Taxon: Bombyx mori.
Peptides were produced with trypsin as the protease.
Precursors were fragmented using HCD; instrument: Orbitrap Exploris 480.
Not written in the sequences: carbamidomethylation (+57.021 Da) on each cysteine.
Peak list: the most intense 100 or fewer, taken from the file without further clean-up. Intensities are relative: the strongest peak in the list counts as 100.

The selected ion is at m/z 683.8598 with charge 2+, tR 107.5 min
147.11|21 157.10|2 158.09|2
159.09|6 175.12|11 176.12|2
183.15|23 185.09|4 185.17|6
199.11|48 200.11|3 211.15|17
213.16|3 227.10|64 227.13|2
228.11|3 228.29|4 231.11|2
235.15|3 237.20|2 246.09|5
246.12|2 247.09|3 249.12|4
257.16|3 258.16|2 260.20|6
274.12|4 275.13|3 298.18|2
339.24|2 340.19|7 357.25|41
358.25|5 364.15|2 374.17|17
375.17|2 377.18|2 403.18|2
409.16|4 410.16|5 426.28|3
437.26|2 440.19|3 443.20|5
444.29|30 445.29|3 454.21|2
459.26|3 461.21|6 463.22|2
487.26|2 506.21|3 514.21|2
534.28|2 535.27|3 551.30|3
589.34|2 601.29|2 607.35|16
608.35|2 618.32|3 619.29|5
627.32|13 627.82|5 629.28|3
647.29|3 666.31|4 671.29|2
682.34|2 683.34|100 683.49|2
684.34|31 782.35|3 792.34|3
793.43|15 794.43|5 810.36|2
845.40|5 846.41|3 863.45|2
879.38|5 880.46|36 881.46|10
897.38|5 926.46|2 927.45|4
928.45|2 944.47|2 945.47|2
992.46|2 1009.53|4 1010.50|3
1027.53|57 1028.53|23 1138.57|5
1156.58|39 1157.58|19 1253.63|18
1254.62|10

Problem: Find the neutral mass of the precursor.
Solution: In daltons, 1365.705, from (m/z − 1.00728) × 2.

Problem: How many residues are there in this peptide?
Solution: Peptide length = 11 residues.

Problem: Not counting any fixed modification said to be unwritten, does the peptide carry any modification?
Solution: None to report.

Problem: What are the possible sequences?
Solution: {"IPEFSWYSPIK": "99%"}

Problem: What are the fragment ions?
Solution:
147.11  y1
157.10  internal SP-CO
159.09  imm W
183.15  a2
185.09  internal SP
199.11  internal PE-CO
200.11  internal PE-CO isotope
211.15  b2
227.10  internal PE
228.11  internal PE isotope
246.12  internal SW-CO
260.20  y2
274.12  internal SW
298.18  internal SPI
339.24  y3-H2O
340.19  b3
357.25  y3
358.25  y3 isotope
374.17  internal PEF
375.17  internal PEF isotope
426.28  y4-H2O
444.29  y4
445.29  y4 isotope
459.26  a4
461.21  internal PEFS
487.26  b4
589.34  y5-H2O
607.35  y5
608.35  y5 isotope
618.32  y10-H2O++
627.32  y10++
627.82  y10++ isotope
793.43  y6
794.43  y6 isotope
880.46  y7
881.46  y7 isotope
992.46  b8-H2O
1009.53  y8-H2O
1027.53  y8
1028.53  y8 isotope
1138.57  y9-H2O
1156.58  y9
1157.58  y9 isotope
1253.63  y10

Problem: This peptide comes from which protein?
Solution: Sex-specific storage-protein 2 (SP2, P20613), residues 288 to 298; the same sequence is also encoded elsewhere (other genes: 4).

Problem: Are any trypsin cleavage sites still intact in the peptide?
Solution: None present.

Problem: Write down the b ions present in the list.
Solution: b2, b3 and b4.